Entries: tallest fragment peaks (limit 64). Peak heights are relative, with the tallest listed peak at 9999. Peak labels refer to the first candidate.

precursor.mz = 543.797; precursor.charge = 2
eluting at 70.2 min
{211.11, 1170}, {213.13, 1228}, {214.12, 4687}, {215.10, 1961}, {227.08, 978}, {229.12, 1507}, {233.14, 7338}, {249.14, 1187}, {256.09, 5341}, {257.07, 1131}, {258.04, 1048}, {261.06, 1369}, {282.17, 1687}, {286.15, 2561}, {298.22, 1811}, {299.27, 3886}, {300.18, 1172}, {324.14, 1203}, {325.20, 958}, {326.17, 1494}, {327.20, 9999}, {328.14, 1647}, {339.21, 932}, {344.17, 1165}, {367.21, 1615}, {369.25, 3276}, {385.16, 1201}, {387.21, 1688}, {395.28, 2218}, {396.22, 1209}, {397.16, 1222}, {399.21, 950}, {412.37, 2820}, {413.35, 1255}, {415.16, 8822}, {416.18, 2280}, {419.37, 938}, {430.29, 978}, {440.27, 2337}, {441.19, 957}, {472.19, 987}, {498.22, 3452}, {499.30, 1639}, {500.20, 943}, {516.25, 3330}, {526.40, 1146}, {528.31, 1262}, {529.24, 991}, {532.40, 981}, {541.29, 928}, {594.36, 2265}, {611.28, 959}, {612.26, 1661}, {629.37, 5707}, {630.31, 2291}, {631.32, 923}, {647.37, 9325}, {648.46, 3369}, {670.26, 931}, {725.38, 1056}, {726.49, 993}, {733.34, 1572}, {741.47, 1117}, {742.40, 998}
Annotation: 233.14 y2 | 647.37 y6 | 256.09 b3 | 327.20 b4 | 440.27 b5 | 594.36 b7 | 725.38 b8 | 344.17 y3-H2O | 441.19 b5 isotope | 648.46 y6 isotope
Peptide: IAAALPGMETL
Confidence in the match: confident
Competing matches: none close
Formula: C48H83N11O15S | Monoisotopic mass: 1085.5791 Da | Explained intensity: 31% | Neutral mass: 1085.579 Da | Termini: one end was not made by the enzyme

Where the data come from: The origin of the sample is Arabidopsis thaliana. Sample conditions: genotype: DCS5 overexpression (YFP tag); treatment: immunoprecipitation bait DCS5 (YFP tag). Enzyme: trypsin. The fragmentation method was HCD, and the measurements were made on Orbitrap Fusion. Fragment tolerance: 0.5 m/z.